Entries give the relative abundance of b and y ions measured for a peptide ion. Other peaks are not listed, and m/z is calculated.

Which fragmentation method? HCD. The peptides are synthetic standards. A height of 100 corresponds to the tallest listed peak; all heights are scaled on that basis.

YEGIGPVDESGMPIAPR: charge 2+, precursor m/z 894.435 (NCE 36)
(175.12, 9) = y1
(272.17, 31) = y2
(293.11, 70) = b2
(343.21, 21) = y3
(350.13, 84) = b3
(456.29, 3) = y4
(553.35, 68) = y5
(634.82, 3) = y12^2+
(684.39, 9) = y6
(741.41, 28) = y7
(828.44, 54) = y8
(957.48, 55) = y9
(1072.51, 73) = y10
(1171.58, 16) = y11
(1268.63, 55) = y12
(1325.65, 100) = y13
(1438.74, 2) = y14
(1495.76, 10) = y15

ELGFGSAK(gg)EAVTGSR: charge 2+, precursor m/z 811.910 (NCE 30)
(175.12, 9) = y1
(243.13, 13) = b2
(262.15, 5) = y2
(300.16, 21) = b3
(319.17, 32) = y3
(420.22, 67) = y4
(481.26, 6) = y8^2+
(504.25, 3) = b5
(516.78, 12) = y9^2+
(519.29, 29) = y5
(560.29, 11) = y10^2+
(588.80, 31) = y11^2+
(590.33, 44) = y6
(602.30, 5) = b11^2+
(662.34, 49) = y12^2+
(690.85, 73) = y13^2+
(719.37, 71) = y7
(747.39, 14) = y14^2+
(904.45, 13) = b8
(961.51, 68) = y8
(1032.54, 55) = y9
(1119.58, 41) = y10
(1176.60, 100) = y11
(1203.60, 7) = b11
(1323.67, 7) = y12
(1380.69, 22) = y13

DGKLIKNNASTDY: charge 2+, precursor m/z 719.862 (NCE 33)
(173.06, 5) = b2
(182.08, 53) = y1
(297.11, 68) = y2
(301.15, 41) = b3
(385.23, 2) = b7^2+
(398.16, 14) = y3
(414.23, 100) = b4
(442.25, 6) = b8^2+
(477.77, 10) = b9^2+
(485.19, 5) = y4
(521.29, 7) = b10^2+
(527.32, 62) = b5
(571.81, 11) = b11^2+
(629.33, 44) = b12^2+
(655.41, 6) = b6
(662.35, 7) = y12^2+
(769.46, 5) = b7
(784.31, 2) = y7
(883.50, 7) = b8
(912.41, 26) = y8
(954.54, 14) = b9
(1025.49, 17) = y9
(1041.57, 9) = b10
(1138.57, 8) = y10
(1142.62, 4) = b11
(1257.64, 3) = b12

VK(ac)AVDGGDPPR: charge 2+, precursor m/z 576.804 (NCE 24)
(175.12, 2) = y1
(270.18, 69) = b2
(272.17, 2) = y2
(341.22, 41) = b3
(369.22, 79) = y3
(440.29, 16) = b4
(484.25, 2) = y4
(527.27, 23) = y10^2+
(541.27, 3) = y5
(555.31, 9) = b5
(598.29, 17) = y6
(713.32, 33) = y7
(784.38, 23) = b8
(812.39, 32) = y8
(883.43, 100) = y9
(1053.53, 2) = y10

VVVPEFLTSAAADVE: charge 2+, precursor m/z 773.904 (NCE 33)
(148.06, 41) = y1
(199.14, 100) = b2
(247.13, 38) = y2
(298.21, 23) = b3
(362.16, 4) = y3
(433.19, 4) = y4
(504.23, 2) = y5
(524.31, 3) = b5
(671.38, 10) = b6
(763.35, 2) = y8
(784.46, 10) = b7
(885.51, 5) = b8
(972.54, 2) = b9
(1043.58, 6) = b10
(1114.61, 6) = b11
(1185.65, 2) = b12
(1249.59, 2) = y12
(1300.68, 3) = b13

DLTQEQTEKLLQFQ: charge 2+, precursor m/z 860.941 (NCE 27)
(147.08, 40) = y1
(229.12, 17) = b2
(294.14, 100) = y2
(330.17, 11) = b3
(422.20, 22) = y3
(458.22, 6) = b4
(535.29, 7) = y4
(537.26, 7) = b9^2+
(587.27, 16) = b5
(593.80, 11) = b10^2+
(632.33, 2) = y10^2+
(648.37, 4) = y5
(650.34, 7) = b11^2+
(696.36, 4) = y11^2+
(714.37, 6) = b12^2+
(715.33, 7) = b6
(746.89, 2) = y12^2+
(776.47, 15) = y6
(787.91, 9) = b13^2+
(816.37, 8) = b7
(905.51, 9) = y7
(945.42, 10) = b8
(1006.56, 17) = y8
(1073.51, 6) = b9
(1134.62, 12) = y9
(1186.59, 20) = b10
(1263.66, 9) = y10
(1299.68, 22) = b11
(1391.72, 2) = y11
(1427.74, 12) = b12

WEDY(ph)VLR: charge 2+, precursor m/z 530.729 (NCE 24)
(175.12, 16) = y1
(288.20, 7) = y2
(316.13, 26) = b2
(387.27, 5) = y3
(431.16, 2) = b3
(630.30, 13) = y4
(674.19, 2) = b4
(745.33, 100) = y5
(874.37, 30) = y6
(886.34, 2) = b6